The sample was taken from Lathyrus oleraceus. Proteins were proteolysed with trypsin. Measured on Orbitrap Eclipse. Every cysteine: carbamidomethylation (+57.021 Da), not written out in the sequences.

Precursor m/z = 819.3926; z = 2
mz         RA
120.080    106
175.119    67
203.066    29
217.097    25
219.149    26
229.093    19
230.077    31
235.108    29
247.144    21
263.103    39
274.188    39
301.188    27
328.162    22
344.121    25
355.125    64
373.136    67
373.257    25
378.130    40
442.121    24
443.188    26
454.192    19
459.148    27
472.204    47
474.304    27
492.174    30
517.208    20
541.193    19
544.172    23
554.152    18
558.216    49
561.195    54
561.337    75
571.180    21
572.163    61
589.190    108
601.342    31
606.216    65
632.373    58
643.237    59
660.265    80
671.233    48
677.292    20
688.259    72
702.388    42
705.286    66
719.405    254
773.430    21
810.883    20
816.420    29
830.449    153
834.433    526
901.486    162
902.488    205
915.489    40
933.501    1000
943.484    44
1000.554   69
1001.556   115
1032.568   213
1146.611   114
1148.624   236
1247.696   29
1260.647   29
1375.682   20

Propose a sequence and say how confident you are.
FDDNNVVDSASTVVR (0.99)

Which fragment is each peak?
175.12 y1
274.19 y2
373.26 y3
474.30 y4
561.34 y5
632.37 y6
719.41 y7
834.43 y8
933.50 y9
1032.57 y10
1146.61 y11
1260.65 y12
1375.68 y13
263.10 b2
378.13 b3
492.17 b4
606.22 b5
705.29 b6
816.42 y8-H2O
915.49 y9-H2O
589.19 b5-NH3
688.26 b6-NH3
235.11 a2
677.29 a6
810.88 p-NH3²⁺
229.09 internal-NN
230.08 internal-DN
328.16 internal-NNV
344.12 internal-DNN
443.19 internal-DNNV
459.15 internal-DDNN
120.08 F immonium
Looks chimeric with: DSSTVFVAGATGQAGIR, charge 2, m/z 818.92; its peaks: b2 203.07, y6 601.34, y7 702.39, y8 773.43, y9 830.45, y10 901.49, y11 1000.55